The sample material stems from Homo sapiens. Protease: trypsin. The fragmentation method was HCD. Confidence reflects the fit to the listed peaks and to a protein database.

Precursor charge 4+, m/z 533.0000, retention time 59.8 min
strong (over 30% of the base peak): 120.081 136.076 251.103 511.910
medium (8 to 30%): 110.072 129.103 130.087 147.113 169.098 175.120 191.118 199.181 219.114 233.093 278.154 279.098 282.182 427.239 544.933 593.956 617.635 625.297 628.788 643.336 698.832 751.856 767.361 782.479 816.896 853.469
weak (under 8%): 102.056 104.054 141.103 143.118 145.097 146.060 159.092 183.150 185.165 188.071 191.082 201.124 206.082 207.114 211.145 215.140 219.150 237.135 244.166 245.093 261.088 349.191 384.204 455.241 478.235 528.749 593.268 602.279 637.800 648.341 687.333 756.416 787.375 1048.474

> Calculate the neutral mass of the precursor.
Neutral mass = 4 × (m/z − 1.00728) = 2127.971 Da.

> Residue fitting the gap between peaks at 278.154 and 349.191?
They sit 71.037 apart, and that matches alanine (A) (residue mass 71.037).

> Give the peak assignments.
ion	m/z
y1+ +K	147.11
y2+ +M	278.15
y3+ +A	349.19
y4+ +E	478.24
y6+ +AV	648.34
y11++	625.30
y12++ +F	698.83
y13++ +H	767.36
y13+++	511.91
y14++ +V	816.90
y14+++	544.93
y15+++ +F	593.96
y16+++ +A	617.64
b2+ +DY	279.10
y1-H2O+	129.10
y1-NH3+	130.09
b2-H2O+	261.09
a2+	251.10
precursor-NH3++++	528.75
int(AF-CO)	191.12
int(AF)	219.11
int(VH)	237.14
int(FVH)	384.20
int(AFVH)	455.24
imm. E	102.06
imm. M	104.05
imm. H	110.07
imm. F	120.08
imm. Y	136.08

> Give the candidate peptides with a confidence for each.
DYAFVHFSNREDAVEAMK - almost certain, 99%

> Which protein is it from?
APOBEC1 complementation factor (A1CF, Q9NQ94), residues 267 to 284.

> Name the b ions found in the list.
b2.

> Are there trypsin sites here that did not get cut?
1, on the C-terminal side of R10.